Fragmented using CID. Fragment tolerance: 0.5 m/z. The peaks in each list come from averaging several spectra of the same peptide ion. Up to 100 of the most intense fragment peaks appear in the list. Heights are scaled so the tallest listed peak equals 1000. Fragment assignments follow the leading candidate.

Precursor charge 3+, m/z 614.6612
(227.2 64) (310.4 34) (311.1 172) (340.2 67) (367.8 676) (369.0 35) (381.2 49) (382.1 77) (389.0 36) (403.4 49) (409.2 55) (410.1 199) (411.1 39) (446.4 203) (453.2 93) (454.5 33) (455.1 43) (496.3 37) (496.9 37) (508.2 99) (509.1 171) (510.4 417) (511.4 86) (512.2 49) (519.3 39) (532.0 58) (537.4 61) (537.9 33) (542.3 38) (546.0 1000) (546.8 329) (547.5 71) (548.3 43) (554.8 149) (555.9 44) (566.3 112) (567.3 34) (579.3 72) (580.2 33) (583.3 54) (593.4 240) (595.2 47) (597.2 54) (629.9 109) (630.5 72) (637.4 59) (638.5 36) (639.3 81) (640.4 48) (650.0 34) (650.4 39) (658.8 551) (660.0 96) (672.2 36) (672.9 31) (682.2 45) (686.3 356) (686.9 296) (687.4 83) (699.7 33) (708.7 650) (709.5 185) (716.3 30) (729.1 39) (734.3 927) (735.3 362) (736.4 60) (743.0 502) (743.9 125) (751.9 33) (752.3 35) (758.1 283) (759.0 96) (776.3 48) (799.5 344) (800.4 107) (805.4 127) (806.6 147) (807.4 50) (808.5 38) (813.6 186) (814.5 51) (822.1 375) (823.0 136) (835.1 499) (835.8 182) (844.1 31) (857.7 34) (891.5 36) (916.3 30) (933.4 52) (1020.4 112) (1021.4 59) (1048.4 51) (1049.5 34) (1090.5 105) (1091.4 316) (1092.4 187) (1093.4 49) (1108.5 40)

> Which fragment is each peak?
311.1	b3-NH3
340.2	y3
367.8	y7 2+
403.4	y8 2+
409.2	b4-H2O
446.4	b8-H2O 2+
453.2	y4
508.2	b5-H2O
510.4	b9-H2O 2+
519.3	b9 2+
546.0	b10-H2O 2+
554.8	b10 2+
566.3	y5
567.3	y5 isotope
593.4	y11 2+
629.9	b12-H2O 2+
637.4	y6
639.3	b6-H2O or b12 2+
658.8	y12 2+
686.3	b13-H2O 2+
708.7	y13 2+
734.3	y7
735.3	y7 isotope
743.0	b14-H2O 2+
751.9	b14 2+
758.1	y14 2+
799.5	b15-H2O 2+
805.4	y8
822.1	y15 2+
835.1	b16-H2O 2+
844.1	b16 2+
1090.5	b10-H2O
1108.5	b10

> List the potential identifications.
- QAQVVMHDQAPALIIAH	99%